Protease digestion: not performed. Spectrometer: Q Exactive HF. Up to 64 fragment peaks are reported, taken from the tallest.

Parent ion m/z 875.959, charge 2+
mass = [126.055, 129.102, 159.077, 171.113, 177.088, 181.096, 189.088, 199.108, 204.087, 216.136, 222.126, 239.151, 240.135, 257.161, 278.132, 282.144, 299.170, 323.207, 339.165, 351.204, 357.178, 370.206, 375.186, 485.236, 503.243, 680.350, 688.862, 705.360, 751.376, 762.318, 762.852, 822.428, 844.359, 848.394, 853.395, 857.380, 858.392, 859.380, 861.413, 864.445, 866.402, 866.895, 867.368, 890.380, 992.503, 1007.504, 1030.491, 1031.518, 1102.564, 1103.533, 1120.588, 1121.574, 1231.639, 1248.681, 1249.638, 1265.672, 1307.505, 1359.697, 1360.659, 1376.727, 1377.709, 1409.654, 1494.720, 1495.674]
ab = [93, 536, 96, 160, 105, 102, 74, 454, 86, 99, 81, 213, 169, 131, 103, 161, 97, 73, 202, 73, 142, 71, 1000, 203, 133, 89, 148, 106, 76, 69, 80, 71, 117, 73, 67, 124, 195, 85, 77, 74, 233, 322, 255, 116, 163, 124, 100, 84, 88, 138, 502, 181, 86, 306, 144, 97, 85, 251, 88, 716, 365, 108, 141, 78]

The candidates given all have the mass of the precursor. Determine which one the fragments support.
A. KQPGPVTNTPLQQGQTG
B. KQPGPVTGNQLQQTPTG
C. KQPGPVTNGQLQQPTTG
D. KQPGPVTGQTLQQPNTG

Option C, KQPGPVTNGQLQQPTTG.

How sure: 99%
Ion assignments:
159.077,y2-H2O
171.113,internal PT-CO
177.088,y2
181.096,internal PT-H2O
199.108,internal PT
239.151,b2-H2O
240.135,b2-NH3
257.161,b2
278.132,y3
299.170,internal GQL
351.204,internal PGPV
357.178,y4-H2O
370.206,internal QLQ
375.186,y4
485.236,y5-H2O
503.243,y5
680.350,b13-NH3 2+
688.862,b13 2+
822.428,b8
1007.504,b10
1102.564,b11-H2O
1103.533,b11-NH3
1120.588,b11
1121.574,b11 13C
1231.639,b12-NH3
1248.681,b12
1359.697,b13-NH3
1376.727,b13
1377.709,b13 13C
1494.720,y15